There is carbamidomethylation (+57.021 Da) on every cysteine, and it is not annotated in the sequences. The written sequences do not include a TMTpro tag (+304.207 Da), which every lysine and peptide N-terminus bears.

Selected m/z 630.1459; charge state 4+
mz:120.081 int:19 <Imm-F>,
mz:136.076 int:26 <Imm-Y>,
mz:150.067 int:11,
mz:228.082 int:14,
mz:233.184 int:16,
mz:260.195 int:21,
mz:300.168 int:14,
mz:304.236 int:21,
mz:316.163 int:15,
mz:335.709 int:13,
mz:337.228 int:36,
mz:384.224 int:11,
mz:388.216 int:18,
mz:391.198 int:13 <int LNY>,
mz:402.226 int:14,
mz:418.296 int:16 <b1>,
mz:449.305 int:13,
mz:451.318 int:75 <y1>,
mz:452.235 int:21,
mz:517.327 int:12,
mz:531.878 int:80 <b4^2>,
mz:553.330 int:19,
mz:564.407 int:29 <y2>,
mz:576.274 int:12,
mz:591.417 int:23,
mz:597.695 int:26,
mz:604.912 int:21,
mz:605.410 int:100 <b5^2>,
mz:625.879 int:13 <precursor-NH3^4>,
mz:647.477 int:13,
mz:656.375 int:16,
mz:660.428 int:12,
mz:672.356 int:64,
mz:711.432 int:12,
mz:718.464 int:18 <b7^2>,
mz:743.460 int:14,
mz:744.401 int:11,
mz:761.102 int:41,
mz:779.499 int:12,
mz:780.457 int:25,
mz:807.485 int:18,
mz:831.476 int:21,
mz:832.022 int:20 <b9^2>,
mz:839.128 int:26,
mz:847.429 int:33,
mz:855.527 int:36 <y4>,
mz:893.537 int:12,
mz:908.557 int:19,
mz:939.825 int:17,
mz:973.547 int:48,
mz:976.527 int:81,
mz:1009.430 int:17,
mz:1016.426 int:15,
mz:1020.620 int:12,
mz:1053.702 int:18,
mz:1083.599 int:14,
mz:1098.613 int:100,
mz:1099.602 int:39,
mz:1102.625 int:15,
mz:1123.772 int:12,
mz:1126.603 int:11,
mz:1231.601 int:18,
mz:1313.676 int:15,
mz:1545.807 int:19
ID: LLVKFPELNYQLK, probability 0.99
Mass error: -0.3 ppm
Explained intensity: 28%
Cleavages seen: 7 of 12
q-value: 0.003
From protein: Signal transducer and activator of transcription 3 (STAT3, P40763)
Taxon: Homo sapiens
Precursor neutral mass: 2516.554 Da
Stretches of unproven order: L2-K4, P6-E7, L8-N9, Y10-Q11

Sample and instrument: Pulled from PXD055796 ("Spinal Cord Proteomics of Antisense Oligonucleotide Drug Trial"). The sample was obtained from Homo sapiens. Sample details: run type: fraction series; material: spinal cord tissue; extract: high-pH reversed-phase peptide fraction; fraction: 56. Proteolytic enzyme: trypsin. These are HCD spectra acquired on Orbitrap Astral.